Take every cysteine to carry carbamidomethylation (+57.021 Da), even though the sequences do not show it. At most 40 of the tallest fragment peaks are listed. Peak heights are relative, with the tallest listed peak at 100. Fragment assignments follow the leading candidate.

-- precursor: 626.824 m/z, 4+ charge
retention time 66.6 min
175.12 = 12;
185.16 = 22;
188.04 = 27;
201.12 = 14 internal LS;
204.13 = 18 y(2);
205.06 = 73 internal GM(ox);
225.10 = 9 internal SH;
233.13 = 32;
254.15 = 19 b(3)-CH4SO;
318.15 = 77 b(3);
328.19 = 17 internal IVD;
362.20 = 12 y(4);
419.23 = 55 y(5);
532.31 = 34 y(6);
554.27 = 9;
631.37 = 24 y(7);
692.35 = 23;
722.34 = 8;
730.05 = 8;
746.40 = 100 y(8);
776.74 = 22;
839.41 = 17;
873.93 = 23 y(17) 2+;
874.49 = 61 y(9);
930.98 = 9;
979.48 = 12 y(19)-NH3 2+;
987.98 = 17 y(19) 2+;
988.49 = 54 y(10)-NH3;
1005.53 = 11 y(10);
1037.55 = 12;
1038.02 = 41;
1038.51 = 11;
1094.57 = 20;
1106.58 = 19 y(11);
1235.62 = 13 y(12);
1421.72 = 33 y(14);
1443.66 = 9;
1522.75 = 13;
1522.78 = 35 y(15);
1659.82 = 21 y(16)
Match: IGM(ox)IVDLSHTSVETMKDVLGGTGK (secure, 99%)
Modifications: oxidation on M3; Chemical formula: C106H182N28O37S2; Calculated monoisotopic mass: 2503.2662 Da; Matched intensity: 72%; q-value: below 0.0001; From protein: Dipeptidase (SMACR_06589, A0A8S8ZTT7); Precursor neutral mass: 2503.267 Da

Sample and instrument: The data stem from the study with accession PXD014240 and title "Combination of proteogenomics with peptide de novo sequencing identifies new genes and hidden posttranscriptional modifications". Species sampled: Sordaria macrospora. The sample: strain: R19027 (wild type); genotype: wild type; genome: PRJNA391581; material: mycelium; time: 7 days; medium: BMM liquid medium; method: trypsin digestion, pH 8. Protease: trypsin.